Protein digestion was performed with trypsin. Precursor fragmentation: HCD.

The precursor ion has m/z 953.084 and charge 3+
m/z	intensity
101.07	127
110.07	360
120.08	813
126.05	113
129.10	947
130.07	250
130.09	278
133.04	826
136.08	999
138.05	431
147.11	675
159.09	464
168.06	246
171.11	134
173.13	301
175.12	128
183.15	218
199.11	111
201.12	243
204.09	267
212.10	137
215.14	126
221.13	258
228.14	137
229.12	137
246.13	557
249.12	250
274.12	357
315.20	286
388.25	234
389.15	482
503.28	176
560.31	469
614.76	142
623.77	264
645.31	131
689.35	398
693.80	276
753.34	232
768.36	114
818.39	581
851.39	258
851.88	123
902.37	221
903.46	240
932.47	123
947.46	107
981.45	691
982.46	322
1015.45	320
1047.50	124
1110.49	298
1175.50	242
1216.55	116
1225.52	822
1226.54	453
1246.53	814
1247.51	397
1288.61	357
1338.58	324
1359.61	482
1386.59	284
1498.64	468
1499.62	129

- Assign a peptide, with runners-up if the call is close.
  TFTWHNDLC(cam)AIC(cam)LDEYEEGDQLK 99%

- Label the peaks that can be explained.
  101.07 imm. Q
110.07 imm. H
120.08 imm. F
129.10 y1-18
130.09 y1-17
133.04 imm. C(cam)
136.08 imm. Y
147.11 y1
159.09 imm. W
201.12 internal-DL-28
221.13 a2
229.12 internal-DL
246.13 internal-LC(cam)-28
249.12 b2
274.12 internal-LC(cam)
388.25 y3
389.15 internal-DLC(cam)
503.28 y4
560.31 y5
614.76 b10-18^2
623.77 b10^2
689.35 y6
818.39 y7
902.37 b7
981.45 y8
1015.45 b8
1110.49 y9
1175.50 b9
1225.52 y10
1246.53 b10
1338.58 y11
1359.61 b11
1498.64 y12

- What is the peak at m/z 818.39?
  m/z 818.39 = y7; the last 7 residues (EEGDQLK), charge 1+.

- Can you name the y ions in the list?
  y1, y3, y4, y5, y6, y7, y8, y9, y10, y11 and y12.

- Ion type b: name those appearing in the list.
  b2, b7, b8, b9, b10 and b11.

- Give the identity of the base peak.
  The signal at m/z 136.08 corresponds to imm. Y, namely the immonium ion of tyrosine.